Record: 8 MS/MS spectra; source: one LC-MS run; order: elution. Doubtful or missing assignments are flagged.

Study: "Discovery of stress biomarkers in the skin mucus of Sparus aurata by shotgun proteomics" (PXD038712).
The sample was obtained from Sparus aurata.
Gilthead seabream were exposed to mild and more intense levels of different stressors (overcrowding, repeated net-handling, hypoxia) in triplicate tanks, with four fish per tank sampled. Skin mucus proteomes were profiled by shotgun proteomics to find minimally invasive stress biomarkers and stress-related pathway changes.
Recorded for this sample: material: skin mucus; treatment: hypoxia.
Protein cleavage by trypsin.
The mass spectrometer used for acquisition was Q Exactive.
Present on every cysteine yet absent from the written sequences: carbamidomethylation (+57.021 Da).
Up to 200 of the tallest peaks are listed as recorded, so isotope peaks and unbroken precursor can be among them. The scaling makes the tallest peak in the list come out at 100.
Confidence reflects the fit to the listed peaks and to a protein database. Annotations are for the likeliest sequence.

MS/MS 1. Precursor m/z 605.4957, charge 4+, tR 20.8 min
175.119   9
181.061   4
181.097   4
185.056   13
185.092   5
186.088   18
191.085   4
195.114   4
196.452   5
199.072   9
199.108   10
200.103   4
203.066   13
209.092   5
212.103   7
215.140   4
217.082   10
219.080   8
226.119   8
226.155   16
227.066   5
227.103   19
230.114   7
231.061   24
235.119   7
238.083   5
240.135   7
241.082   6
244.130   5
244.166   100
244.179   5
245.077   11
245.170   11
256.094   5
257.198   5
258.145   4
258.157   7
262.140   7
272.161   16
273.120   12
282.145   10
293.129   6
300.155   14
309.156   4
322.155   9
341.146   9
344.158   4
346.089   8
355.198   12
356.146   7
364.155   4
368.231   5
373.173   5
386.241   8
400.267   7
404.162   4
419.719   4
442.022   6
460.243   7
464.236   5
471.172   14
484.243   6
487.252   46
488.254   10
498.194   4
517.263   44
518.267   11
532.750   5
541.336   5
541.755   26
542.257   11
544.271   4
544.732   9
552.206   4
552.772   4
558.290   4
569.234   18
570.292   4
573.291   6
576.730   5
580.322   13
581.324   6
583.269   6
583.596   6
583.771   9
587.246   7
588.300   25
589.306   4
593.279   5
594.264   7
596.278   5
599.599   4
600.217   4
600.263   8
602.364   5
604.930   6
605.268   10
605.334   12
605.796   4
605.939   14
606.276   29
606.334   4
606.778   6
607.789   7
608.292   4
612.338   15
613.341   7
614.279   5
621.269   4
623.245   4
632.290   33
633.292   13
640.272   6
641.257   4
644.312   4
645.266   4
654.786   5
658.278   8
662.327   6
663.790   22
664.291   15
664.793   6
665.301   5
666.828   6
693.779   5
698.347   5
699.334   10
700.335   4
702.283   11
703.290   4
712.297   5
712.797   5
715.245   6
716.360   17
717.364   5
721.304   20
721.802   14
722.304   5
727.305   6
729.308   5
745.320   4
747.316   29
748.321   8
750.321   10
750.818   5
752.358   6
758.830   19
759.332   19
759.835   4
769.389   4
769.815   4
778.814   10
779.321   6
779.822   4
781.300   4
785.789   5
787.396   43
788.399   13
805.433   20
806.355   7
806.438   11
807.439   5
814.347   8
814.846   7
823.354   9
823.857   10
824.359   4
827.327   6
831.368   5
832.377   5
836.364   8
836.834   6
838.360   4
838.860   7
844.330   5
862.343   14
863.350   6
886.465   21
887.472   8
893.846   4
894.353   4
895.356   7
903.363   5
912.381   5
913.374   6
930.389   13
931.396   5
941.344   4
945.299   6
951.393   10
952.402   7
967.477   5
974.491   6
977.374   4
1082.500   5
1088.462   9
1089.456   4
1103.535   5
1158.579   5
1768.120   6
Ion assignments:
244.166  y2 +PK
460.243  y4 +SE
517.263  y5 +G
632.290  y6 +D
747.316  y7 +D
862.343  y8 +D
977.374  y9 +D
257.198  b2 +KK
386.241  b3 +E
612.338  b5 +PE
355.198  b6++ +P
419.719  b7++ +E
967.477  b8 +E
484.243  b8++
1082.500  b9 +D
541.755  b9++
663.790  b11++ +ED
721.304  b12++ +D
778.814  b13++ +D
893.846  b15++ +DD
226.155  y2-H2O
614.279  y6-H2O
729.308  y7-H2O
844.330  y8-H2O
368.231  b3-H2O
532.750  b9-H2O++
654.786  b11-H2O++
712.297  b12-H2O++
769.815  b13-H2O++
827.327  b14-H2O++
346.089  internal DDD
356.146  internal EPE
471.172  internal PEED
600.217  internal PEEDE
715.245  internal PEEDED
245.170  y2 isotope
518.267  y5 isotope
542.257  b9++ isotope
613.341  b5 isotope
633.292  y6 isotope
664.291  b11++ isotope
664.793  b11++ 2nd isotope
712.797  b12-H2O++ isotope
721.802  b12++ isotope
722.304  b12++ 2nd isotope
748.321  y7 isotope
779.321  b13++ isotope
779.822  b13++ 2nd isotope
863.350  y8 isotope
894.353  b15++ isotope
Sequences that fit: {"KKEPEPEEDEDDDDDDGSEPK at M+1": "99%"}
Molecular formula: C96H144N24O49; Explained intensity: 33%; Source protein: Chromodomain helicase DNA binding protein 4a (CHD4, A0A671WNP1); Protein positions: 125-145; Measured neutral mass: 2417.954 Da (M+1 peak)

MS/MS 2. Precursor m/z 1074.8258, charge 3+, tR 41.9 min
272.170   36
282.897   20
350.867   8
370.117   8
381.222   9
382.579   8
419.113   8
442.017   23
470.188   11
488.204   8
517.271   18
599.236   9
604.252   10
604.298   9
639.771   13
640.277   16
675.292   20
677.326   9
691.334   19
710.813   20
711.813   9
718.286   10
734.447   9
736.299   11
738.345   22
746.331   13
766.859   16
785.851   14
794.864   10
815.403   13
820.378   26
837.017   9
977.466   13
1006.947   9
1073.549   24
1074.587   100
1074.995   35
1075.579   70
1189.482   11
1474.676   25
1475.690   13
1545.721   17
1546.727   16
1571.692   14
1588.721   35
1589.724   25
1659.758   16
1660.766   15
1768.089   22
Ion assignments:
272.170  y2 +PR
517.271  y5 +SSA
604.298  y6 +S
691.334  y7 +S
820.378  y8 +E
1474.676  y14
1588.721  y16 +GG
794.864  y16++
1659.758  y17 +A
736.299  b7
1571.692  y16-NH3
785.851  y16-H2O++
718.286  b7-H2O
1189.482  b12-H2O
1475.690  y14 isotope
1589.724  y16 isotope
1660.766  y17 isotope
Sequences that fit: {"ETSSTETSQGQAAAAAAAGGPSGQ(deam)QRESSSSAPR at M+1": "50%", "ETSSTETSQGQAAAAAAAGGPSGQQ(deam)RESSSSAPR at M+1": "40%"}
Source protein: Neurobeachin (LRBA, A0A671U979); Protein positions: 1249-1282; Measured neutral mass: 3221.456 Da (M+1 peak)

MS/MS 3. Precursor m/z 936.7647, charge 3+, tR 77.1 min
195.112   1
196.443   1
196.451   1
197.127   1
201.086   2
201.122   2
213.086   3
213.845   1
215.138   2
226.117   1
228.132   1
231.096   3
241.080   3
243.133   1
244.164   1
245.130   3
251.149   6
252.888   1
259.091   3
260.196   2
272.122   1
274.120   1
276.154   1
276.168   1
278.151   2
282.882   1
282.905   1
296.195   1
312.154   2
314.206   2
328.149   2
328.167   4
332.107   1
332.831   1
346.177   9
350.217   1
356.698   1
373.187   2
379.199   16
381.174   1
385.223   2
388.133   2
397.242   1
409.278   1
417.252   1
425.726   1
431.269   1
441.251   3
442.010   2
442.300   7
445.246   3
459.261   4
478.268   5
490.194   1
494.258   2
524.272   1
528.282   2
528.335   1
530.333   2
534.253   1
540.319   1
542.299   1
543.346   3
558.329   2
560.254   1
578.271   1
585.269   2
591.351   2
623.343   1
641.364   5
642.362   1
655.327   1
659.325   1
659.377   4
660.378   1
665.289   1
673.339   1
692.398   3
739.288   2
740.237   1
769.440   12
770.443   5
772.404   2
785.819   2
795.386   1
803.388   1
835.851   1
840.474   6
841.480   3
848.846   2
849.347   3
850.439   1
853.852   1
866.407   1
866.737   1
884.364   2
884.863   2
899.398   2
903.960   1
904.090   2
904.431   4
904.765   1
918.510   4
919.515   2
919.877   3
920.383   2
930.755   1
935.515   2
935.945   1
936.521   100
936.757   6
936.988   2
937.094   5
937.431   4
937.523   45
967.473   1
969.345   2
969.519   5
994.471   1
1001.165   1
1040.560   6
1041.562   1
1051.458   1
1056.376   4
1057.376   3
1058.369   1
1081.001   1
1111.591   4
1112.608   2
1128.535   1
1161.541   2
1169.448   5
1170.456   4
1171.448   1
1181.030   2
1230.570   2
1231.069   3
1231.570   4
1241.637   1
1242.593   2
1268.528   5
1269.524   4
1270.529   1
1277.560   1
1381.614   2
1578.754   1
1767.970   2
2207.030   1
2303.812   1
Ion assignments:
442.300  y4
543.346  y5 +T
769.440  y7 +PE
385.223  y7++
840.474  y8 +A
969.519  y9 +E
1040.560  y10 +A
1111.591  y11 +A
276.168  b2 +KF
534.253  b4 +EE
665.289  b5 +M
848.846  b13++
884.364  b14++ +A
919.877  b15++ +A
930.755  parent-NH3+++
272.122  internal EAA
296.195  internal PVV
328.149  internal PET
388.133  internal EEE
397.242  internal TPVV
770.443  y7 isotope
841.480  y8 isotope
849.347  b13++ isotope
884.863  b14++ isotope
920.383  b15++ isotope
1041.562  y10 isotope
Sequences that fit: {"KFEEMKEEEEEEEAAEAPETPVVK at M+1": "90%"}
Molecular formula: C120H187N27O48S; Explained intensity: 16%; Source protein: Nucleolar protein 58 (NOP58, A0A671Z2C6); Protein positions: 445-468; Measured neutral mass: 2807.272 Da (M+1 peak)

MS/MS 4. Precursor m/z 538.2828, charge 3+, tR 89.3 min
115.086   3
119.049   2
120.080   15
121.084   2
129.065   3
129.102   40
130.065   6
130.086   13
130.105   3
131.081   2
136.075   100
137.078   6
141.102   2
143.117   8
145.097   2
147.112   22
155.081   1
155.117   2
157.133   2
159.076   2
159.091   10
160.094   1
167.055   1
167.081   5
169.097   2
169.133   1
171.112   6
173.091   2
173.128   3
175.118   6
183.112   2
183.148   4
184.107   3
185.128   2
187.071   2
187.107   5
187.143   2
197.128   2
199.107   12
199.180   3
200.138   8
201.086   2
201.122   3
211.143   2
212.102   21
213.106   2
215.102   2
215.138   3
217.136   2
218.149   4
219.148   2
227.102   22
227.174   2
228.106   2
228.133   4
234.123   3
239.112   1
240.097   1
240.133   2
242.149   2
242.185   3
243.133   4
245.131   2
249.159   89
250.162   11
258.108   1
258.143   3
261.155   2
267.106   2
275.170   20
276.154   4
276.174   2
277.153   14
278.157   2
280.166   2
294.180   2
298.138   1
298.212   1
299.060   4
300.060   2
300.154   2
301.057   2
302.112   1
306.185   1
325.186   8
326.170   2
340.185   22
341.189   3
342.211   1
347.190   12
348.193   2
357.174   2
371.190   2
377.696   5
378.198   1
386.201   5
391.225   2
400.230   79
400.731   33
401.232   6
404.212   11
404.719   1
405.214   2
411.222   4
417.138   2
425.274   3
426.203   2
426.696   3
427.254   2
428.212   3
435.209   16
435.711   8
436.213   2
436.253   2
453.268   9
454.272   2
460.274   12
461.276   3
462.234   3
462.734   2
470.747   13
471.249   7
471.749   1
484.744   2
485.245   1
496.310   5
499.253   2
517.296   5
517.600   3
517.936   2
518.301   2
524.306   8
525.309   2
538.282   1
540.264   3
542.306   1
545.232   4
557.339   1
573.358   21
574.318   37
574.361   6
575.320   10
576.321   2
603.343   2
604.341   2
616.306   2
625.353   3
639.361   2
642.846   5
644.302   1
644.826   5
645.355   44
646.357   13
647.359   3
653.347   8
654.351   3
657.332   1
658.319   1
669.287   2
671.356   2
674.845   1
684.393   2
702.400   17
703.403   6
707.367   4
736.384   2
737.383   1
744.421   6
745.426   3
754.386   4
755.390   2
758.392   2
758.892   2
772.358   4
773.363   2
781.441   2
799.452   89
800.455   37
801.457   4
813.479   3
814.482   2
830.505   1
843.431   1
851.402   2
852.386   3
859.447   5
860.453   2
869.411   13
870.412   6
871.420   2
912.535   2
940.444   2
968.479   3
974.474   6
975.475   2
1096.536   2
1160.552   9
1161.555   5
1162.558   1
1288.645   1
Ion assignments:
147.112  y1 +K
218.149  y2 +A
275.170  y3 +G
404.212  y4 +E
517.296  y5 +L
574.318  y6 +G
645.355  y7 +A
744.421  y8 +V
859.447  y9 +D
974.474  y10 +D
1160.552  y11 +W
1288.645  y12 +K
644.826  y12++
758.392  y14++ +NI
212.102  b2 +PN
325.186  b3 +I
639.361  b5 +KW
754.386  b6 +D
377.696  b6++
869.411  b7 +D
435.209  b7++
968.479  b8 +V
484.744  b8++
1096.536  b10 +AG
129.102  y1-H2O
130.086  y1-NH3
200.138  y2-H2O
201.122  y2-NH3
258.143  y3-NH3
386.201  y4-H2O
436.253  b4-NH3
851.402  b7-H2O
852.386  b7-NH3
426.203  b7-H2O++
426.696  b7-NH3++
540.264  b10-NH3++
184.107  a2
538.282  parent+++
228.133  internal VAG
240.097  internal EGA-H2O
242.149  internal AGL
258.108  internal EGA
300.154  internal GLE
357.174  internal GLEG
371.190  internal AGLE
417.138  internal WDD
542.306  internal NIKW
545.232  internal KWDD
159.091  imm(W)
130.105  y1-H2O isotope
160.094  imm(W) isotope
213.106  b2 isotope
276.174  y3 isotope
378.198  b6++ isotope
405.214  y4 isotope
435.711  b7++ isotope
436.213  b7++ 2nd isotope
485.245  b8++ isotope
518.301  y5 isotope
575.320  y6 isotope
576.321  y6 2nd isotope
646.357  y7 isotope
647.359  y7 2nd isotope
745.426  y8 isotope
755.390  b6 isotope
758.892  y14++ isotope
860.453  y9 isotope
870.412  b7 isotope
871.420  b7 2nd isotope
975.475  y10 isotope
1161.555  y11 isotope
1162.558  y11 2nd isotope
Sequences that fit: {"PNIKWDDVAGLEGAK": "99%"}
Molecular formula: C72H113N19O23; Precursor error: +0.6 ppm; Explained intensity: 34%; Source protein: vesicle-fusing ATPase (LOC115590864, A0A671UP72); Protein positions: 188-202; Measured neutral mass: 1611.827 Da

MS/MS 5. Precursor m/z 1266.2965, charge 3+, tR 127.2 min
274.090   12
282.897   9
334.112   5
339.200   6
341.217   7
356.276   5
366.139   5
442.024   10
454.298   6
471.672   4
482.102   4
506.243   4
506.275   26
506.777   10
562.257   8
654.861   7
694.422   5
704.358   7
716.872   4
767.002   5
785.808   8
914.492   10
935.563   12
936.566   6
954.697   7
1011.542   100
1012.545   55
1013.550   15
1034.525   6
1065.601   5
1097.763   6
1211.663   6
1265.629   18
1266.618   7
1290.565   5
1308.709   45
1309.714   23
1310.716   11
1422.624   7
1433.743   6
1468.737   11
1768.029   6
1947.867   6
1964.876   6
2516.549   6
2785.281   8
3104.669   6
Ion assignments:
704.358  y6
914.492  y8 +PL
1011.542  y9 +P
506.275  y9++
1211.663  y11 +SL
1308.709  y12 +P
654.861  y12++
1468.737  y13 +C
694.422  b6
935.563  b8 +QL
339.200  b6-NH3++
506.777  y9++ isotope
936.566  b8 isotope
1012.545  y9 isotope
1013.550  y9 2nd isotope
1309.714  y12 isotope
1310.716  y12 2nd isotope
Sequences that fit: {"LQLNKPQLPLGSSSDSDGSGSGTTCPSLPPLTADELR at M+1": "60%"}
Measured neutral mass: 3795.868 Da (M+1 peak)

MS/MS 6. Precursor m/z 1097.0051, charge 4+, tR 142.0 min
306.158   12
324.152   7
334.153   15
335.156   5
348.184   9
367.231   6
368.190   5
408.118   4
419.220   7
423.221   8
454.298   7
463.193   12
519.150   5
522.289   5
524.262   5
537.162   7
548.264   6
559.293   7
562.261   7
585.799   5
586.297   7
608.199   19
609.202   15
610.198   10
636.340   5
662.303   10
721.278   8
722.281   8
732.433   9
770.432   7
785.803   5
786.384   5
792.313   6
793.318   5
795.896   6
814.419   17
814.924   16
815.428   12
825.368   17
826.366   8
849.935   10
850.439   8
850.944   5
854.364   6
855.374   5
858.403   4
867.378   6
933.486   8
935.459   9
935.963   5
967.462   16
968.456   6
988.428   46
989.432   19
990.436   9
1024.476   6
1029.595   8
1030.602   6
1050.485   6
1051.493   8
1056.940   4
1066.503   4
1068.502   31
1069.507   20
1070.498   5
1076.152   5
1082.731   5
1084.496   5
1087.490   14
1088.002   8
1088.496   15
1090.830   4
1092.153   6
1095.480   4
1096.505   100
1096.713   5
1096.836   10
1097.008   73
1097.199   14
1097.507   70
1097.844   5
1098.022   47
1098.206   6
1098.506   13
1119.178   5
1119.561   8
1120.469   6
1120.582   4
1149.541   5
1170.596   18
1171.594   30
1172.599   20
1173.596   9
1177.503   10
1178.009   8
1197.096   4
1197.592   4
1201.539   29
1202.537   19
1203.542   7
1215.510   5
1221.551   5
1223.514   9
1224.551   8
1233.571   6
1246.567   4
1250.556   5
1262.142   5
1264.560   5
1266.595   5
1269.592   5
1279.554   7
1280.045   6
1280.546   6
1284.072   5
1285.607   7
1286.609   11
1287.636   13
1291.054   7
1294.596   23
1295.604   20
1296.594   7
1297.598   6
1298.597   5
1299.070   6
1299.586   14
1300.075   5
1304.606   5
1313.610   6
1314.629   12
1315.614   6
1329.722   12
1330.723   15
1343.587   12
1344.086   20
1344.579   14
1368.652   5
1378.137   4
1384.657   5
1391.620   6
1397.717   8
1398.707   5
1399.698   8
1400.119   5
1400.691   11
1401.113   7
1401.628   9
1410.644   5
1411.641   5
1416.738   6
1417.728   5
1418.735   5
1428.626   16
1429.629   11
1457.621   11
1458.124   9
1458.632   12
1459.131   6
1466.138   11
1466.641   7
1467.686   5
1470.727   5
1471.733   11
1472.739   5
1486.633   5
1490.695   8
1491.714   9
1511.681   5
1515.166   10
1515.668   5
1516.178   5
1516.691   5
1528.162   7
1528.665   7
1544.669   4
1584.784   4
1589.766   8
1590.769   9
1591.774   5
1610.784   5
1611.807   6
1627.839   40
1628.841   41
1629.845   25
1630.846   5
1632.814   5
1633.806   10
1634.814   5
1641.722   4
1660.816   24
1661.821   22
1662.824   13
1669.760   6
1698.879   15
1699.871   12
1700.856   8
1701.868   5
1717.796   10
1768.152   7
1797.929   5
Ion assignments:
348.184  y4
419.220  y5 +A
548.264  y6 +E
662.303  y7 +N
825.368  y8 +Y
988.428  y9 +Y
1087.490  y10 +V
1201.539  y11 +N
1314.629  y12 +I
1470.727  y13 +R
849.935  y15++ +LD
1024.476  y28+++
334.153  b2 +FW
463.193  b3 +E
562.261  b4 +V
1313.610  b11
1428.626  b12 +D
1279.554  b23++
1343.587  b24++ +Q
1400.119  b25++ +L
1457.621  b26++ +D
1299.070  y23-NH3++
1410.644  b12-H2O
1391.620  b25-NH3++
306.158  a2
1285.607  a11
335.156  b2 isotope
826.366  y8 isotope
850.439  y15++ isotope
850.944  y15++ 2nd isotope
989.432  y9 isotope
990.436  y9 2nd isotope
1088.496  y10 isotope
1202.537  y11 isotope
1203.542  y11 2nd isotope
1280.045  b23++ isotope
1280.546  b23++ 2nd isotope
1286.609  a11 isotope
1344.086  b24++ isotope
1344.579  b24++ 2nd isotope
1411.641  b12-H2O isotope
1429.629  b12 isotope
1458.124  b26++ isotope
1458.632  b26++ 2nd isotope
1459.131  b26++ 3rd isotope
1471.733  y13 isotope
1472.739  y13 2nd isotope
Sequences that fit: {"FWEVISDEHGIDPTGSYHGDSDLQLDRINVYYNEASGGK at M+1": "80%"}
Measured neutral mass: 4383.991 Da (M+1 peak)

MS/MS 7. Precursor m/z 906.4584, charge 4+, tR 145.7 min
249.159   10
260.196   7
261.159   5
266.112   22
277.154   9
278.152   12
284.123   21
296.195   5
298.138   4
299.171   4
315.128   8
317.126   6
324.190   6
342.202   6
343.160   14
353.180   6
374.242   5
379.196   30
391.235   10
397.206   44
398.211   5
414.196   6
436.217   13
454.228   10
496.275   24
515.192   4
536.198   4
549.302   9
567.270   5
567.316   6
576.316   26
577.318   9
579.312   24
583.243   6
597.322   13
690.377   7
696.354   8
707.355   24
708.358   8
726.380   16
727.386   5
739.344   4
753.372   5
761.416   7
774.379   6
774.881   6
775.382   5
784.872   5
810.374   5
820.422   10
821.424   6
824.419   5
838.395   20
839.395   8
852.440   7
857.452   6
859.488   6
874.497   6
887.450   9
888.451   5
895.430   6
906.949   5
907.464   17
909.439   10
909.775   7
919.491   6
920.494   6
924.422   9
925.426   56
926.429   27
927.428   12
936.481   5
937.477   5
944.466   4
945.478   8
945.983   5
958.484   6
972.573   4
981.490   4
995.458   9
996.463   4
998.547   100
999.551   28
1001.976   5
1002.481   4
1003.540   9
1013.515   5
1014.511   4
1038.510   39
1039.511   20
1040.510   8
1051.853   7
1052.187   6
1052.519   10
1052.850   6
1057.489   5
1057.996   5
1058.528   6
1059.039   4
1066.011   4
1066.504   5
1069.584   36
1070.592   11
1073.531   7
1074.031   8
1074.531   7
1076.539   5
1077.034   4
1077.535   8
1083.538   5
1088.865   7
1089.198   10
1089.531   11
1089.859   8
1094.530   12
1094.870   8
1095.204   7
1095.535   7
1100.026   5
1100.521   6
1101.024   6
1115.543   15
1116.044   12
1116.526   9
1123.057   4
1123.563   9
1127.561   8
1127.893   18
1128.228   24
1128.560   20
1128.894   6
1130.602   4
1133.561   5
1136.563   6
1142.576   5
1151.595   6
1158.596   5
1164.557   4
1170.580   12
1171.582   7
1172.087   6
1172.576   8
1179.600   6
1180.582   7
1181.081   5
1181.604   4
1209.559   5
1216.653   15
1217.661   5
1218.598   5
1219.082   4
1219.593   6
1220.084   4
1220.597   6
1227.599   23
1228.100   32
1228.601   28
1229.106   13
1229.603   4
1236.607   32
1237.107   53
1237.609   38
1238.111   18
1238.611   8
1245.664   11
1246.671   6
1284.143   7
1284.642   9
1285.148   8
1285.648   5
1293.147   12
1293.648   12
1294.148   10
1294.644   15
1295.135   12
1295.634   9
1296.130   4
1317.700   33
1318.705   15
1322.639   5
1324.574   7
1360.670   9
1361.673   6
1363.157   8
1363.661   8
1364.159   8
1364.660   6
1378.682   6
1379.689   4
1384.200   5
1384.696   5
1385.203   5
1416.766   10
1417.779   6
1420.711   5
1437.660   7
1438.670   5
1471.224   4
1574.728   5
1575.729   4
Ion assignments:
278.152  y2 +MK
391.235  y3 +L
576.316  y5 +GQ
707.355  y6 +M
838.395  y7 +M
925.426  y8 +S
1038.510  y9 +L
1151.595  y10 +I
1073.531  y20++
1123.057  y21++ +V
1180.582  y22++ +D
1237.107  y23++ +L
1363.157  y25++ +HD
1013.515  y28+++ +VTL
1051.853  y29+++ +D
1094.530  y30+++ +Q
1127.561  y31+++ +V
342.202  b3 +EIV
1378.682  b12
945.478  b17++
1236.607  b23++
1293.147  b24++ +I
810.374  y15-NH3++
324.190  b3-H2O
567.270  b5-H2O
1360.670  b12-H2O
936.481  b17-H2O++
1170.580  b22-NH3++
1227.599  b23-H2O++
1284.143  b24-H2O++
1384.200  b26-H2O++
299.171  internal GQL
317.126  internal MGQ
343.160  internal VQD
414.196  internal GQDI
583.243  internal PQGGQD
577.318  y5 isotope
708.358  y6 isotope
839.395  y7 isotope
926.429  y8 isotope
927.428  y8 2nd isotope
945.983  b17++ isotope
1039.511  y9 isotope
1040.510  y9 2nd isotope
1052.187  y29+++ isotope
1052.519  y29+++ 2nd isotope
1052.850  y29+++ 3rd isotope
1074.031  y20++ isotope
1074.531  y20++ 2nd isotope
1094.870  y30+++ isotope
1095.204  y30+++ 2nd isotope
1095.535  y30+++ 3rd isotope
1123.563  y21++ isotope
1127.893  y31+++ isotope
1128.228  y31+++ 2nd isotope
1128.560  y31+++ 3rd isotope
1181.081  y22++ isotope
1228.100  b23-H2O++ isotope
1228.601  b23-H2O++ 2nd isotope
1229.106  b23-H2O++ 3rd isotope
1237.609  y23++ isotope
1238.111  y23++ 2nd isotope
1238.611  y23++ 3rd isotope
1284.642  b24-H2O++ isotope
1285.148  b24-H2O++ 2nd isotope
1285.648  b24-H2O++ 3rd isotope
1293.648  b24++ isotope
1294.148  b24++ 2nd isotope
1294.644  b24++ 3rd isotope
1361.673  b12-H2O isotope
1363.661  y25++ isotope
1364.159  y25++ 2nd isotope
1364.660  y25++ 3rd isotope
1379.689  b12 isotope
1384.696  b26-H2O++ isotope
1385.203  b26-H2O++ 2nd isotope
Sequences that fit: {"EIVQDVTLHDLDVANARPQGGQDILSMMGQLMK": "99%"}
Molecular formula: C153H256N44O51S3; Precursor error: +2.5 ppm; Explained intensity: 46%; Source protein: RuvB-like helicase (RUVBL1, A0A671W2D9); Protein positions: 284-316; Measured neutral mass: 3621.804 Da

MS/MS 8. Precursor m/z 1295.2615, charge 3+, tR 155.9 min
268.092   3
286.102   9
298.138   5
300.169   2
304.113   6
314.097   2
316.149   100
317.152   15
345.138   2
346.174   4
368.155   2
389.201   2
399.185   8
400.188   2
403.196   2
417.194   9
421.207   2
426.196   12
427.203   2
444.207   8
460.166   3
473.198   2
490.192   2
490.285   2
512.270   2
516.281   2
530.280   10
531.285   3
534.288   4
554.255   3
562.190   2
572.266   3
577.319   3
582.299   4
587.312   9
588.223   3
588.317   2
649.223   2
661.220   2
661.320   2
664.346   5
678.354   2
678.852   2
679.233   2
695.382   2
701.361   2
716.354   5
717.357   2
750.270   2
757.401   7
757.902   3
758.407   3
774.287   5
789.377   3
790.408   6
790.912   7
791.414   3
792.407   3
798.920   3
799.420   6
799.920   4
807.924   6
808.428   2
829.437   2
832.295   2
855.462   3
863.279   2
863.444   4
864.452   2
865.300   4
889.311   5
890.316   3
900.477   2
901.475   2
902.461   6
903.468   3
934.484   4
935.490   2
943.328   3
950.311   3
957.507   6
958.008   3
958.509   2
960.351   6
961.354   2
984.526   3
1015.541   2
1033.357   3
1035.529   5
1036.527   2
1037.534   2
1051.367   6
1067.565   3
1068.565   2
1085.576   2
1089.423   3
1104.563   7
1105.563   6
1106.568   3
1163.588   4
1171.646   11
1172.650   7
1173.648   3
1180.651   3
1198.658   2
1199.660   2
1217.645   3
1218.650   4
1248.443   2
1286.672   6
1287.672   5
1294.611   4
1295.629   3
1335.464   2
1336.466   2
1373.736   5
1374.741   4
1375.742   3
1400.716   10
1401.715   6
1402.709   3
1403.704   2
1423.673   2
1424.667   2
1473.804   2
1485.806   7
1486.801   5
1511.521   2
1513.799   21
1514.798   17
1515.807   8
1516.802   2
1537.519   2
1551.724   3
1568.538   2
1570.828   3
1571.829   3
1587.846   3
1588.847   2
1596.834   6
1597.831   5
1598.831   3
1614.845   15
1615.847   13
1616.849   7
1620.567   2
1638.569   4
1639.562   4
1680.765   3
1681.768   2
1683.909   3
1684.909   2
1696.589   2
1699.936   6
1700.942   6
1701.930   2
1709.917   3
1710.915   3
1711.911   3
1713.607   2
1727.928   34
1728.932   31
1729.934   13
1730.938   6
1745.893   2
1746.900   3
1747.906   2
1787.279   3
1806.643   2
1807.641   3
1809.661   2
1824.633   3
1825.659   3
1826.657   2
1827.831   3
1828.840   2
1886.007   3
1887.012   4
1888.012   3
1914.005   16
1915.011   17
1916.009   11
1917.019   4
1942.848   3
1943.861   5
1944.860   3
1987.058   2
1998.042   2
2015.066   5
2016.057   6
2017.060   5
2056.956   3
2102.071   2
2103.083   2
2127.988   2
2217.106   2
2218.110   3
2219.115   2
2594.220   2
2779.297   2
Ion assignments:
316.149  y3 +PAE
444.207  y4 +Q
572.266  y5 +Q
1089.423  y10
304.113  b3 +DST
417.194  b4 +L
530.280  b5 +I
661.320  b6 +M
789.377  b7 +Q
902.461  b8 +L
1015.541  b9 +L
1171.646  b10 +R
1286.672  b11 +D
1400.716  b12 +N
1513.799  b13 +L
757.401  b13++
1614.845  b14 +T
807.924  b14++
1727.928  b15 +L
298.138  y3-H2O
426.196  y4-H2O
554.255  y5-H2O
286.102  b3-H2O
399.185  b4-H2O
512.270  b5-H2O
577.319  b10-H2O++
1596.834  b14-H2O
798.920  b14-H2O++
799.420  b14-NH3++
1709.917  b15-H2O
1710.915  b15-NH3
855.462  b15-H2O++
389.201  a4
1485.806  a13
1699.936  a15
345.138  internal SEQ
460.166  internal DSEQ
473.198  internal SEQQ
317.152  y3 isotope
400.188  b4-H2O isotope
427.203  y4-H2O isotope
531.285  b5 isotope
757.902  b13++ isotope
758.407  b13++ 2nd isotope
799.920  b14-NH3++ isotope
808.428  b14++ isotope
903.468  b8 isotope
1172.650  b10 isotope
1173.648  b10 2nd isotope
1287.672  b11 isotope
1401.715  b12 isotope
1402.709  b12 2nd isotope
1403.704  b12 3rd isotope
1486.801  a13 isotope
1514.798  b13 isotope
1515.807  b13 2nd isotope
1516.802  b13 3rd isotope
1597.831  b14-H2O isotope
1598.831  b14-H2O 2nd isotope
1615.847  b14 isotope
1616.849  b14 2nd isotope
1700.942  a15 isotope
1711.911  b15-NH3 isotope
1728.932  b15 isotope
1729.934  b15 2nd isotope
1730.938  b15 3rd isotope
Sequences that fit: {"DSTLIMQLLRDNLTLW(ox)TSDSCQADGEDSEQQPAE at M+1": "90%"}
Molecular formula: C159H252N44O65S2; Explained intensity: 55%; Source protein: 14-3-3 domain-containing protein (ywhaz, A0A671TNW1); Protein positions: 214-247; Measured neutral mass: 3882.763 Da (M+1 peak)